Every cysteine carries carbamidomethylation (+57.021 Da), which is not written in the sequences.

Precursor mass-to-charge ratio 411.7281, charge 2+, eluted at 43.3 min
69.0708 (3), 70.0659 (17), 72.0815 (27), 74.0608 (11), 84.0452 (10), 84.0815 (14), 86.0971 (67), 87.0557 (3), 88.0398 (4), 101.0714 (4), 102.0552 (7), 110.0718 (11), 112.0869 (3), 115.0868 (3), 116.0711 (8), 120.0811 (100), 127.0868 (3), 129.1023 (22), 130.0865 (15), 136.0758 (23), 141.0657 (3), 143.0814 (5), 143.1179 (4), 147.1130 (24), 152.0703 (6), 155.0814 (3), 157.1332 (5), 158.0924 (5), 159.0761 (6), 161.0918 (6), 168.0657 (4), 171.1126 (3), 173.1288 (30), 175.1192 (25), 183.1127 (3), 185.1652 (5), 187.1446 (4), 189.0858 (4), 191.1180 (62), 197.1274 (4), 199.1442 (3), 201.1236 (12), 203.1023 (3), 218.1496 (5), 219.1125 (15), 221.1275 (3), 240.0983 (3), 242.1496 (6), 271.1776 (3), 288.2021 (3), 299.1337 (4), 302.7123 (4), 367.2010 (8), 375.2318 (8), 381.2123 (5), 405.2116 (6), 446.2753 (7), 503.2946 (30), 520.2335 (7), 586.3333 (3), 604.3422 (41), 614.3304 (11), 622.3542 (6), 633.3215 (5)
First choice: AFTGASIR
P(correct): 0.99
Molecular formula: C36H59N11O11; Calculated mass: 821.4396 Da; Share of listed intensity explained: 58%; Cleavages seen: 6 of 7; Protein: Fungal lipase-type domain-containing protein (CELE_T21H3.1, H2KZV5); Protein positions: 64-71; Organism: Caenorhabditis elegans; Precursor neutral mass: 821.442 Da
Ions assigned:
- immonium T, 74.0608
- immonium L/I, 86.0971
- immonium R-NH3, 112.0869
- immonium F, 120.0811
- internal-TG-H2O, 141.0657
- y1-NH3, 158.0924
- internal-TG, 159.0761
- internal-SI-CO, 173.1288
- y1, 175.1192
- internal-SI-H2O, 183.1127
- a2, 191.1180
- internal-SI, 201.1236
- b2, 219.1125
- y2-NH3, 271.1776
- y2, 288.2021
- y7-H2O^2+, 367.2010
- y3, 375.2318
- y4, 446.2753
- y5, 503.2946
- y6-H2O, 586.3333
- y6, 604.3422

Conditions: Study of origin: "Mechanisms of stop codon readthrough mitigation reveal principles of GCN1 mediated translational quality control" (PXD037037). The study's record names Caenorhabditis elegans and Homo sapiens. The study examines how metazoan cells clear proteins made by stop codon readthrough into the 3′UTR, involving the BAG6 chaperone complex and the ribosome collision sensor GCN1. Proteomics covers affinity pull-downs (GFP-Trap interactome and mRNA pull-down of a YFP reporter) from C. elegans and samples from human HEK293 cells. The sample was digested using trypsin. Mass spectrometer Q Exactive HF, fragmentation HCD.